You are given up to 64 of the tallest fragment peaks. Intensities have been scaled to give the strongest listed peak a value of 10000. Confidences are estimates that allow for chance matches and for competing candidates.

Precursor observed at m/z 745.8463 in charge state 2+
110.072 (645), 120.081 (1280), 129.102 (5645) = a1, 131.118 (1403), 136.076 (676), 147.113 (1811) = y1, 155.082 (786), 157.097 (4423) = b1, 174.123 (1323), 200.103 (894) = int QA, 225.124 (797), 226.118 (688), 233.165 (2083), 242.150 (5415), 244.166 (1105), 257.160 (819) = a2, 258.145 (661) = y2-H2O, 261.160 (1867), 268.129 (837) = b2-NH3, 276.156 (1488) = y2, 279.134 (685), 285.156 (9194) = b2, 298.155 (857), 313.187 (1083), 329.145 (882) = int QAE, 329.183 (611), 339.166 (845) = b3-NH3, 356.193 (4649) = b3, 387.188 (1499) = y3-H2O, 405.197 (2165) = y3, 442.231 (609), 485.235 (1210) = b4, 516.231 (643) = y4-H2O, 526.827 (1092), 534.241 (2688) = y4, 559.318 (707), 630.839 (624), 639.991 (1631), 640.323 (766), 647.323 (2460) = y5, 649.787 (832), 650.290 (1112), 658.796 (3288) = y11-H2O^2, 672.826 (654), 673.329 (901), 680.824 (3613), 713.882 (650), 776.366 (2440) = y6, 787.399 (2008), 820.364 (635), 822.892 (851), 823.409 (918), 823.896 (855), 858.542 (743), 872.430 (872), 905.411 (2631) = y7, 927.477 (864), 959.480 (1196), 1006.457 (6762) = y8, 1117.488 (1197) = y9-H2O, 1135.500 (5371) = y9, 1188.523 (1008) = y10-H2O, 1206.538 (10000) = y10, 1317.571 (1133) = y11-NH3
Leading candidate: [Carbamyl]-LQAETEELEEEK 99%
PTMs: carbamylation on the N-terminus
Elemental formula: C61H99N15O28
Calculated monoisotopic mass: 1489.6784 Da
Intensity explained: 64%
Observed mass: 1489.678 Da
Residues whose order the peaks leave open: none

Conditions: Organism: Homo sapiens. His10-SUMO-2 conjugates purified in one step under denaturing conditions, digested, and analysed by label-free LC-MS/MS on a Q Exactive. Recorded for this sample: strain: U2OS; treatment: hydroxyurea; time: 24 h; extract: His10-SUMO-2 conjugate purification (denaturing). The digesting enzyme was trypsin. Spectra were acquired by HCD fragmentation.